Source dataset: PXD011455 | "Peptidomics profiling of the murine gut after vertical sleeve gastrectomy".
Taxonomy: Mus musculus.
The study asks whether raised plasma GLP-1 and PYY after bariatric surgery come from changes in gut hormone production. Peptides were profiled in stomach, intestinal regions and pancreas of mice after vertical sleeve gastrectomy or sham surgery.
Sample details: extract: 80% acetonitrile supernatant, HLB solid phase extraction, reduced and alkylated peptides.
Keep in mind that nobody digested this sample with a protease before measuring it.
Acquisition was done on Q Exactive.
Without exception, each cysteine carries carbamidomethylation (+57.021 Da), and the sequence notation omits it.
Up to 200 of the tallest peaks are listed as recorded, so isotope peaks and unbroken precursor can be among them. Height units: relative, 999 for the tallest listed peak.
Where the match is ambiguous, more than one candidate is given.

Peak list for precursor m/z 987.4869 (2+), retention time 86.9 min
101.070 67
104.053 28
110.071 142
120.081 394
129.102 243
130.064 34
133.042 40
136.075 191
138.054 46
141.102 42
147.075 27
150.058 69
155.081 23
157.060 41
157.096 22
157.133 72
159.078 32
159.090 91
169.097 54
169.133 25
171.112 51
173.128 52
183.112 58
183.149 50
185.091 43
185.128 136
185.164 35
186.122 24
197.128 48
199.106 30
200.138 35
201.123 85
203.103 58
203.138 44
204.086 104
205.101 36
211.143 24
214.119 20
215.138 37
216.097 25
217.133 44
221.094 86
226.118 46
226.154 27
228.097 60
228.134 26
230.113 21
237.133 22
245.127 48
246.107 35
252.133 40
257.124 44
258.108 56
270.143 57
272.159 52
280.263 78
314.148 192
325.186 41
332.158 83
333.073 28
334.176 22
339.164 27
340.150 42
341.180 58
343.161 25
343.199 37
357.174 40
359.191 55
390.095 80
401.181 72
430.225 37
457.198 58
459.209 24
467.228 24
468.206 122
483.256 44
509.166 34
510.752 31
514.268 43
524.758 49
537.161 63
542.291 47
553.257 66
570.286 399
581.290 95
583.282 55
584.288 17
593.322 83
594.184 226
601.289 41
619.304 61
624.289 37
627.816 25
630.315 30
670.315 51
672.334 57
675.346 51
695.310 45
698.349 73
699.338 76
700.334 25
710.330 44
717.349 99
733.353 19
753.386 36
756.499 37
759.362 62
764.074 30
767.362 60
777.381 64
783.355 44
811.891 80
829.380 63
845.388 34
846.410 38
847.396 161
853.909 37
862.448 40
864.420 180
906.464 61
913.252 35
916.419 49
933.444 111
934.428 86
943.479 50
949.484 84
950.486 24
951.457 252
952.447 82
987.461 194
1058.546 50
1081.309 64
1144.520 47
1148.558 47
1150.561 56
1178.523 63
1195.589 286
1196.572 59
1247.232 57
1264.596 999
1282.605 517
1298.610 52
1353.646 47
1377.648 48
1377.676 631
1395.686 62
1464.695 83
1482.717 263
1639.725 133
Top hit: SPTGNIFFSPFSISSALAM (confident)
Mods: none | Molecular formula: C91H136N20O27S | Mass error: -0.6 ppm | Share of listed intensity explained: 50% | Protein match: Leukocyte elastase inhibitor A (Serpinb1a, Q9D154) | Residues: 23-41 | Residues whose order the peaks leave open: S1-P2, T3-G4, P10-S12, S15-A16
Annotated peaks:
Imm-M	104.05
Imm-F	120.08
y1+	150.06
a2+	157.10
AL-CO internal	157.13
PT-CO internal	171.11
SI-CO internal	173.13
SI-H2O internal	183.11
b2+	185.09
AL internal	185.13
PT internal	199.11
NI-CO internal	200.14
SI internal	201.12
PF-CO internal	217.13
y2+	221.09
SSA-H2O internal	228.10
NI internal	228.13
PF internal	245.13
SSA internal	246.11
SAL internal	272.16
FSP-H2O internal	314.15
FSP internal	332.16
y3+	334.18
b4+	343.16
SALA internal	343.20
ISSA internal	359.19
b5+	457.20
PTGNI internal	483.26
a6+	542.29
b6-NH3+	553.26
b6+	570.29
PFSISS internal	619.30
b7-H2O+	699.34
b7+	717.35
b8-H2O+	846.41
b8-NH3+	847.40
b8+	864.42
b9-H2O+	933.44
b9-NH3+	934.43
b9+	951.46
b12-H2O+	1264.60
b12+	1282.61
b13-H2O+	1377.68
b13+	1395.69
b14+	1482.72